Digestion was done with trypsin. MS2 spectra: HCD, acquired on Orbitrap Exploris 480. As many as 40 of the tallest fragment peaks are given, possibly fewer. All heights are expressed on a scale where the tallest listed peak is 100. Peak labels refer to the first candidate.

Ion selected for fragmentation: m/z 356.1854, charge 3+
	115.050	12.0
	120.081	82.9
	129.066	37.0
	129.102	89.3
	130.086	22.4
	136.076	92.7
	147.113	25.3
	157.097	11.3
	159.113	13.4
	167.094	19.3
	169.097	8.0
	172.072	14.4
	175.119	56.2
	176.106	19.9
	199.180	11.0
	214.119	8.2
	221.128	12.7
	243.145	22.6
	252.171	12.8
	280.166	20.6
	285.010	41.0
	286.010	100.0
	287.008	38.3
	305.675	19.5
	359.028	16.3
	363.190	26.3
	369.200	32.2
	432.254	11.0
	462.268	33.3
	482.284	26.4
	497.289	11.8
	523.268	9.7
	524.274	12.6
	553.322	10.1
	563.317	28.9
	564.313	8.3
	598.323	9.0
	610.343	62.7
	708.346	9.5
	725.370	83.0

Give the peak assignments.
175.119 → y1
369.200 → y2
482.284 → y3
553.322 → y4
610.343 → y5
305.675 → y5++
725.370 → y6
363.190 → y6++
129.066 → b2
708.346 → y6-NH3
172.072 → internal GGG
214.119 → internal GGV

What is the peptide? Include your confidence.
AGGGVDGAIH(+57.02)R - very likely

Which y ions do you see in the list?
y1, y2, y3, y4, y5 and y6.